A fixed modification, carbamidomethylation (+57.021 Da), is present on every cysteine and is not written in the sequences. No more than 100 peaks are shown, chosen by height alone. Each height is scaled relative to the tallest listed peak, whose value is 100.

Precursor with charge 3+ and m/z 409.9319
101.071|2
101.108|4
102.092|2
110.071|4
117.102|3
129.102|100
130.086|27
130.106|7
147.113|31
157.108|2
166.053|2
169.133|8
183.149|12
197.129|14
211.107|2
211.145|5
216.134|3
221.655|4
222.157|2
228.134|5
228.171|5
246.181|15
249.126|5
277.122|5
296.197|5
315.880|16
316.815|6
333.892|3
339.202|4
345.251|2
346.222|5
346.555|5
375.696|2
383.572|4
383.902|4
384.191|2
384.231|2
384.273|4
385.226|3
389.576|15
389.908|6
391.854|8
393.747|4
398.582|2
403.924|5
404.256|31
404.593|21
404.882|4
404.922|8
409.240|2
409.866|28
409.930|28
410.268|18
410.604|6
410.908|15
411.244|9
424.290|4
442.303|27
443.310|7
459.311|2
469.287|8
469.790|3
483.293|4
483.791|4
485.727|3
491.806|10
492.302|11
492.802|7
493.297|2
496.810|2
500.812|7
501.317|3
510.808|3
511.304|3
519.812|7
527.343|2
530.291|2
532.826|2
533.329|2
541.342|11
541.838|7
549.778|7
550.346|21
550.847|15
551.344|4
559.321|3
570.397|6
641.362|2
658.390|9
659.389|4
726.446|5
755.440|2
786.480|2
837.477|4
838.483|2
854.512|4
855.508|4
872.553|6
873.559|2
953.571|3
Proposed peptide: KVQSSKKPVVK (prob. 0.99)
Chemical formula: C55H102N16O15 | Calculated monoisotopic mass: 1226.7711 Da | Precursor error: +2.3 ppm | Share of listed intensity explained: 67% | Backbone bonds with an ion: 9 of 10 | Protein: Cytoskeleton-associated protein 2-like (CKAP2L, Q8IYA6) | Location: 288-298 | Species: Homo sapiens | Residues the ladder does not order: none
Annotation:
m/z 129.102: y1-H2O
m/z 404.256: p-NH3+++
m/z 147.113: y1
m/z 409.930: p+++
m/z 130.086: y1-NH3
m/z 442.303: y4
m/z 404.593: p-NH3+++ iso1
m/z 550.346: y10++
m/z 410.268: p+++ iso1
m/z 246.181: y2
m/z 550.847: y10++ iso1
m/z 197.129: internal PV
m/z 541.342: b10++
m/z 492.302: y9-NH3++
m/z 491.806: b9++
m/z 658.390: b6
m/z 169.133: internal PV-CO
m/z 500.812: y9++
m/z 492.802: y9-NH3++ iso1
m/z 443.310: y4 iso1
m/z 130.106: y1-H2O iso1
m/z 872.553: y8
m/z 410.604: p+++ iso2
m/z 570.397: y5
m/z 296.197: internal PVV
m/z 228.134: internal VQ
m/z 228.171: b2
m/z 403.924: p-H2O+++
m/z 211.145: b2-NH3
m/z 339.202: b3-NH3
m/z 393.747: b7++
m/z 101.108: a1
m/z 424.290: y4-H2O
m/z 483.293: b9-NH3++
m/z 483.791: b9-NH3++ iso1
m/z 659.389: b6 iso1
m/z 221.655: y4++
m/z 551.344: y10++ iso2
m/z 216.134: internal SK
m/z 501.317: y9++ iso1
m/z 385.226: b7-NH3++
m/z 532.826: b10-NH3++
m/z 786.480: b7
m/z 222.157: y4++ iso1
m/z 101.071: imm(Q)
m/z 873.559: y8 iso1
m/z 641.362: b6-NH3
m/z 530.291: b5
m/z 345.251: y3
m/z 533.329: b10-NH3++ iso1

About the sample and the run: Sample from Homo sapiens. Sample details: strain: SUP-B15; material: cells; extract: HLA class I bound peptides (immunoprecipitation); method: Q Exactive. Method used for fragmentation: HCD.